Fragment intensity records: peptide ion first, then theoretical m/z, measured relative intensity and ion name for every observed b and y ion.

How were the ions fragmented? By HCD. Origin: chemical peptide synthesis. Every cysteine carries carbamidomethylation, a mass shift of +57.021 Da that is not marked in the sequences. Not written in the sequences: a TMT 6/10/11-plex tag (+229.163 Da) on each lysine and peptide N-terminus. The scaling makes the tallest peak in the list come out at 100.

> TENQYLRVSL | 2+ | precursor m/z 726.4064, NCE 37
132.102	9	y1
219.134	32	y2
318.202	4	y3
331.218	35	b1
460.260	41	b2
474.303	17	y4
567.809	100	b7(2+)
574.303	30	b3
587.388	11	y5
617.343	12	b8(2+)
660.859	31	b9(2+)
702.362	95	b4
750.451	12	y6
865.425	55	b5
878.509	9	y7
978.509	21	b6
992.552	26	y8
1121.595	18	y9

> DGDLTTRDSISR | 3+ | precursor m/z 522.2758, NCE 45
175.119	37	y1
262.151	9	y2
345.197	11	b1
367.201	2	y6(2+)
375.235	4	y3
402.219	10	b2
417.725	2	y7(2+)
462.267	33	y4
468.249	2	y8(2+)
494.767	3	b7(2+)
517.246	100	b3
524.791	16	y9(2+)
552.280	9	b8(2+)
577.294	18	y5
582.304	7	y10(2+)
595.796	6	b9(2+)
610.815	7	y11(2+)
630.330	17	b4
695.854	2	b11(2+)
731.377	6	b5
832.425	2	b6

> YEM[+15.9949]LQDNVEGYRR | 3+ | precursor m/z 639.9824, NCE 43
175.119	100	y1
247.645	3	y3(2+)
276.156	46	y4(2+)
331.220	3	y2
340.677	6	y5(2+)
390.212	8	y6(2+)
393.234	41	b1
447.233	60	y7(2+)
494.283	27	y3
504.746	4	y8(2+)
522.276	99	b2
551.305	15	y4
568.776	3	y9(2+)
625.318	7	y10(2+)
669.312	27	b3
680.347	11	y5
779.416	3	y6
782.396	5	b4
893.459	3	y7
1008.486	2	y8

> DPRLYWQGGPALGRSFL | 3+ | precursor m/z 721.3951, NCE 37
132.102	1	y1
279.170	3	y2
299.679	2	b3(2+)
345.197	100	b1
430.753	2	y8(2+)
437.753	2	b5(2+)
530.792	2	b6(2+)
579.325	4	y5
594.822	4	b7(2+)
623.333	2	b8(2+)
651.843	8	b9(2+)
692.409	3	y6
700.370	1	b10(2+)
735.888	13	b11(2+)
763.446	2	y7
792.430	4	b12(2+)
820.941	2	b13(2+)
860.499	5	y8
909.494	90	y16(2+)
917.520	3	y9
974.542	12	y10
1102.600	4	y11
1288.680	2	y12
1451.743	1	y13

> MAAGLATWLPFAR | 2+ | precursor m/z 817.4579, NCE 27
175.119	60	y1
246.156	5	y2
361.211	100	b1
432.248	77	b2
490.277	69	y4
503.285	65	b3
560.306	24	b4
603.361	26	y5
673.390	53	b5
744.428	38	b6
845.475	41	b7
890.488	27	y7
961.525	32	y8
1031.555	25	b8
1074.609	9	y9
1131.631	36	y10
1144.639	47	b9
1202.668	25	y11
1273.705	30	y12

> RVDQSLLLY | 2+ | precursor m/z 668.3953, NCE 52
182.081	14	y1
295.165	4	y2
364.716	24	b4(2+)
386.271	24	b1
408.232	20	b5(2+)
464.774	4	b6(2+)
485.340	12	b2
600.367	100	b3
728.425	24	b4
815.457	24	b5
928.541	6	b6

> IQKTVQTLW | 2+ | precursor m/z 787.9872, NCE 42
205.097	24	y1
318.181	9	y2
343.254	71	b1
465.313	78	b4(2+)
471.313	43	b2
514.847	67	b5(2+)
578.876	100	b6(2+)
629.400	24	b7(2+)
828.571	19	b3
929.618	17	b4
1028.687	16	b5
1104.661	4	y7
1156.745	7	b6

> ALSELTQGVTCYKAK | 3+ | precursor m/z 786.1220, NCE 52
301.207	100	b1
376.276	23	y1
414.291	47	b2
447.313	18	y2
501.323	40	b3
630.366	56	b4
743.450	14	b5
804.571	2	y3
844.498	6	b6
972.556	3	b7
1029.578	2	b8